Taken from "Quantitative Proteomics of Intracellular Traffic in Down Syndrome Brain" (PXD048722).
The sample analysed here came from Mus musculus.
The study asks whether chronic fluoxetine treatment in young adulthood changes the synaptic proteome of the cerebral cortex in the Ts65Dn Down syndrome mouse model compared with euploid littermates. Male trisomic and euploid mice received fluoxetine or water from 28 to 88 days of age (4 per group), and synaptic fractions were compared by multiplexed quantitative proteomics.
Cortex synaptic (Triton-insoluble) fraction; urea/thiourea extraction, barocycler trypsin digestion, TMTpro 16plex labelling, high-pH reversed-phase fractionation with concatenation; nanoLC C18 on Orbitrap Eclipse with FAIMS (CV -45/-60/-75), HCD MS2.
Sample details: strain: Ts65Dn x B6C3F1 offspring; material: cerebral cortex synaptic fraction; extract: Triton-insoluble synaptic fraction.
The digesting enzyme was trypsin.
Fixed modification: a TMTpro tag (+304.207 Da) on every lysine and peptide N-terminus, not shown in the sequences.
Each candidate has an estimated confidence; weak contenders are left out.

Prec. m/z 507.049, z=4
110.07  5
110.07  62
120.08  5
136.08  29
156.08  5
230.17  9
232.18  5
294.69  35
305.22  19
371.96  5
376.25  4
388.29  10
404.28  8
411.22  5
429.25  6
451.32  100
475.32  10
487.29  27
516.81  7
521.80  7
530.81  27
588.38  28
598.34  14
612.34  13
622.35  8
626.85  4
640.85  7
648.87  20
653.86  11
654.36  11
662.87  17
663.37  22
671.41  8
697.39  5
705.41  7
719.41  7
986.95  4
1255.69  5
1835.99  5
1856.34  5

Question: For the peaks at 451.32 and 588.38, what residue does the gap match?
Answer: The gap amounts to 137.06; the matching residue is histidine (H) at residue mass 137.06.

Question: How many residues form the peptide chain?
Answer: The peptide has 12 residues.

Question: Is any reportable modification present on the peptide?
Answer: Negative.

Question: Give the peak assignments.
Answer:
* 451.32 = y1
* 588.38 = y2
* 294.69 = y2^2
* 404.28 = b1
* 475.32 = b2
* 487.29 = b6^2
* 530.81 = b7^2
* 612.34 = b8^2
* 662.87 = b9^2
* 719.41 = b10^2
* 521.80 = b7-H2O^2
* 653.86 = b9-H2O^2
* 110.07 = immonium H
* 136.08 = immonium Y
* 305.22 = tag ion
* 654.36 = b9-H2O^2 M+1
* 663.37 = b9^2 M+1

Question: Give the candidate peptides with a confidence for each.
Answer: VALRNDSYTLHK
Confidence: firm
Lower-ranked matches: n/a

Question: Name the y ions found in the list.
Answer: y1 and y2.

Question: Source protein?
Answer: 26S proteasome regulatory subunit 8 (Psmc5, P62196), residues 114 to 125.

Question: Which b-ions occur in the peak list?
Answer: b1, b2, b6, b7, b8, b9 and b10.

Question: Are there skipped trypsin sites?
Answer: Missed cleavages: 1; C-terminal to R4.